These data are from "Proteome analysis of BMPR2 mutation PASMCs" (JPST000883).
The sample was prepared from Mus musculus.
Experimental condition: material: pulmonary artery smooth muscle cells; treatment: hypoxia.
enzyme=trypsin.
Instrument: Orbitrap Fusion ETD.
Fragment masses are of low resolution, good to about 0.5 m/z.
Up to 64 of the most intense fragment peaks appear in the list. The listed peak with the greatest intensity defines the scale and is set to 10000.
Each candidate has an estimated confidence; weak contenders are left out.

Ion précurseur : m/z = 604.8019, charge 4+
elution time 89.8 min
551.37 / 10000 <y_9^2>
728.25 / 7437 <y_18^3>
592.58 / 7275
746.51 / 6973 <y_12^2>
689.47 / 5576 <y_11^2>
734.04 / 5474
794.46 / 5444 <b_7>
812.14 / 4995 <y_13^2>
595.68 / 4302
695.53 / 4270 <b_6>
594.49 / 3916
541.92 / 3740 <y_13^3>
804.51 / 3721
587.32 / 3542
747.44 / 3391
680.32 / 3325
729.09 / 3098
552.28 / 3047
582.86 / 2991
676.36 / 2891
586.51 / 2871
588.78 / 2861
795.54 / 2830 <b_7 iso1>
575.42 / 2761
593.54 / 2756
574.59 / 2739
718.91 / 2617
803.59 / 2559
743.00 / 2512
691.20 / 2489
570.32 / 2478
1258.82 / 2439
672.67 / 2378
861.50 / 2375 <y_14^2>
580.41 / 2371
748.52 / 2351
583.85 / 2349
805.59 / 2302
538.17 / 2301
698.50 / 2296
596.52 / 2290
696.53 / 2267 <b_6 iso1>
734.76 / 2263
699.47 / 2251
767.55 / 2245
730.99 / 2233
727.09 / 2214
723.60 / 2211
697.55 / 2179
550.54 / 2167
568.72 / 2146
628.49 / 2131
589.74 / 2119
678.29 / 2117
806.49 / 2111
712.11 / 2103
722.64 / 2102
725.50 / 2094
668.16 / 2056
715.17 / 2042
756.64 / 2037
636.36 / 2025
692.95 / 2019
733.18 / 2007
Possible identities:
  SFIYIAVMNYLPTMEFSHPR, probable
Molecular formula: C113H166N26O29S2 | Calculated monoisotopic mass: 2415.1755 Da | Error: +1.2 ppm | Matched intensity: 28% | From protein: 5'-3' exonuclease PLD3 (Pld3, O35405) | Position in protein: 318-337 | Measured neutral mass: 2415.178 Da